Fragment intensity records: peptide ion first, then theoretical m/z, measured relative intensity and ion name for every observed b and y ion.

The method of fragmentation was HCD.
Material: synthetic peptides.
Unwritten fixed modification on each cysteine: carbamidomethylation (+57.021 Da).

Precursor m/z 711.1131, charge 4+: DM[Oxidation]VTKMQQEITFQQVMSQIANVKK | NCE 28
m/z:147.113, rel:200, assignment:y1
m/z:263.070, rel:999, assignment:b2
m/z:275.208, rel:90, assignment:y2
m/z:362.138, rel:210, assignment:b3
m/z:374.276, rel:50, assignment:y3
m/z:425.694, rel:60, assignment:b7++
m/z:444.269, rel:90, assignment:y8++
m/z:463.186, rel:70, assignment:b4
m/z:488.319, rel:110, assignment:y4
m/z:489.723, rel:120, assignment:b8++
m/z:509.789, rel:120, assignment:y9++
m/z:541.296, rel:30, assignment:y14+++
m/z:554.244, rel:340, assignment:b9++
m/z:559.356, rel:210, assignment:y5
m/z:591.281, rel:40, assignment:b5
m/z:610.786, rel:80, assignment:b10++
m/z:623.353, rel:140, assignment:y11++
m/z:661.310, rel:160, assignment:b11++
m/z:672.440, rel:120, assignment:y6
m/z:687.382, rel:210, assignment:y12++
m/z:722.321, rel:60, assignment:b6
m/z:760.916, rel:280, assignment:y13++
m/z:793.756, rel:60, assignment:y20+++
m/z:798.873, rel:30, assignment:b13++
m/z:800.499, rel:90, assignment:y7
m/z:811.440, rel:749, assignment:y14++
m/z:827.438, rel:549, assignment:y21+++
m/z:850.380, rel:140, assignment:b7
m/z:860.461, rel:709, assignment:y22+++
m/z:862.903, rel:70, assignment:b14++
m/z:867.982, rel:410, assignment:y15++
m/z:887.531, rel:390, assignment:y8
m/z:912.437, rel:40, assignment:b15++
m/z:932.503, rel:260, assignment:y16++
m/z:996.533, rel:100, assignment:y17++
m/z:1018.571, rel:390, assignment:y9
m/z:1107.481, rel:90, assignment:b9
m/z:1117.640, rel:140, assignment:y10
m/z:1126.082, rel:60, assignment:y19++
m/z:1245.698, rel:80, assignment:y11

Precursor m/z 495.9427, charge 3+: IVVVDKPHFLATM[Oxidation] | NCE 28
m/z:166.053, rel:999, assignment:y1
m/z:213.160, rel:839, assignment:b2
m/z:267.101, rel:330, assignment:y2
m/z:312.228, rel:130, assignment:b3
m/z:338.138, rel:90, assignment:y3
m/z:411.297, rel:20, assignment:b4
m/z:518.303, rel:90, assignment:b9++
m/z:538.266, rel:90, assignment:y9++
m/z:574.845, rel:60, assignment:b10++
m/z:587.800, rel:180, assignment:y10++
m/z:598.291, rel:30, assignment:y5
m/z:637.334, rel:689, assignment:y11++
m/z:660.887, rel:60, assignment:b12++
m/z:686.868, rel:140, assignment:y12++
m/z:735.349, rel:20, assignment:y6
m/z:832.402, rel:80, assignment:y7
m/z:960.497, rel:20, assignment:y8
m/z:1075.524, rel:100, assignment:y9
m/z:1174.593, rel:30, assignment:y10

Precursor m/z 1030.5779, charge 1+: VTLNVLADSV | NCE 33
m/z:201.123, rel:200, assignment:b2
m/z:205.118, rel:40, assignment:y2
m/z:314.207, rel:90, assignment:b3
m/z:320.145, rel:30, assignment:y3
m/z:391.182, rel:10, assignment:y4
m/z:428.250, rel:999, assignment:b4
m/z:504.266, rel:50, assignment:y5
m/z:527.319, rel:480, assignment:b5
m/z:603.335, rel:20, assignment:y6
m/z:640.403, rel:80, assignment:b6
m/z:711.440, rel:30, assignment:b7
m/z:826.467, rel:20, assignment:b8

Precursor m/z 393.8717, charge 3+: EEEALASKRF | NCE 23
m/z:166.086, rel:10, assignment:y1
m/z:259.092, rel:20, assignment:b2
m/z:269.161, rel:50, assignment:y4++
m/z:304.679, rel:490, assignment:y5++
m/z:361.221, rel:370, assignment:y6++
m/z:396.740, rel:699, assignment:y7++
m/z:450.282, rel:20, assignment:y3
m/z:461.261, rel:999, assignment:y8++
m/z:507.764, rel:130, assignment:b9++
m/z:525.783, rel:100, assignment:y9++
m/z:537.314, rel:90, assignment:y4
m/z:608.352, rel:120, assignment:y5
m/z:721.436, rel:20, assignment:y6

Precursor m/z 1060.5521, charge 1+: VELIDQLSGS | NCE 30
m/z:163.071, rel:30, assignment:y2
m/z:229.118, rel:240, assignment:b2
m/z:250.103, rel:40, assignment:y3
m/z:342.202, rel:999, assignment:b3
m/z:363.187, rel:80, assignment:y4
m/z:455.286, rel:260, assignment:b4
m/z:491.246, rel:100, assignment:y5
m/z:570.313, rel:400, assignment:b5
m/z:606.273, rel:30, assignment:y6
m/z:698.372, rel:470, assignment:b6
m/z:719.357, rel:20, assignment:y7
m/z:811.456, rel:290, assignment:b7
m/z:898.488, rel:30, assignment:b8